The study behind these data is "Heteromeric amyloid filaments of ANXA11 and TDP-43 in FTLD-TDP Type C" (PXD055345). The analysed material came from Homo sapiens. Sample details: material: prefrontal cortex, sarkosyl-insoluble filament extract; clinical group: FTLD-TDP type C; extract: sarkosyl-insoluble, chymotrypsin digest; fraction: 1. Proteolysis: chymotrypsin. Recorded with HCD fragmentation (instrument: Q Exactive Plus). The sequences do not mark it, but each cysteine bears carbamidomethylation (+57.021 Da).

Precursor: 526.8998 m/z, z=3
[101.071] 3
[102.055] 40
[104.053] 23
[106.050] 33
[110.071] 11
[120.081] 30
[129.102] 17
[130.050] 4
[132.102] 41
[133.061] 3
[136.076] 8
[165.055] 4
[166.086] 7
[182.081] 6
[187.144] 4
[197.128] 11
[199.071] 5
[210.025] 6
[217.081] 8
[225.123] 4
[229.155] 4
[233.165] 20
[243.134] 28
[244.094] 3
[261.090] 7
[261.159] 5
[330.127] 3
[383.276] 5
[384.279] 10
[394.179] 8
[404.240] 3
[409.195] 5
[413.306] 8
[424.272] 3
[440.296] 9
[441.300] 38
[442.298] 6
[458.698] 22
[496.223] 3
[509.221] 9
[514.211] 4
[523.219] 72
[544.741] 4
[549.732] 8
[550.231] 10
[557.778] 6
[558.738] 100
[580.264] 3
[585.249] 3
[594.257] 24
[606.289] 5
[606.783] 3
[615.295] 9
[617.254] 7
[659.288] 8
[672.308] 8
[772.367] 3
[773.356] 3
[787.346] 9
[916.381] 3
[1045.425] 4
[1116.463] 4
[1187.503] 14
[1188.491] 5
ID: RDHSYQEEAAMEL
Confidence: almost certain, 99%
Mods: none; Formula: C65H99N19O25S; Precursor mass error: -0.3 ppm; Matched intensity: 59%; Backbone bonds with an ion: 9 of 12; Source protein: Myelin-oligodendrocyte glycoprotein (MOG, Q16653); Protein's organism: Homo sapiens; Precursor neutral mass: 1577.678 Da; Order not shown by the fragments: R1-H3, M11-E12
Annotation: 132.102 is y1, 409.195 is b3, 496.223 is b4, 659.288 is b5, 787.346 is b6, 394.179 is b6²⁺, 916.381 is b7, 458.698 is b7²⁺, 1045.425 is b8, 523.219 is b8²⁺, 1116.463 is b9, 558.738 is b9²⁺, 1187.503 is b10, 594.257 is b10²⁺, 243.134 is y2-H2O, 514.211 is b8-H2O²⁺, 549.732 is b9-H2O²⁺, 585.249 is b10-H2O²⁺, 261.090 is int ME, 330.127 is int EEA, 101.071 is immonium Q, 102.055 is immonium E, 104.053 is immonium M, 110.071 is immonium H, 136.076 is immonium Y, 550.231 is b9-H2O²⁺ iso1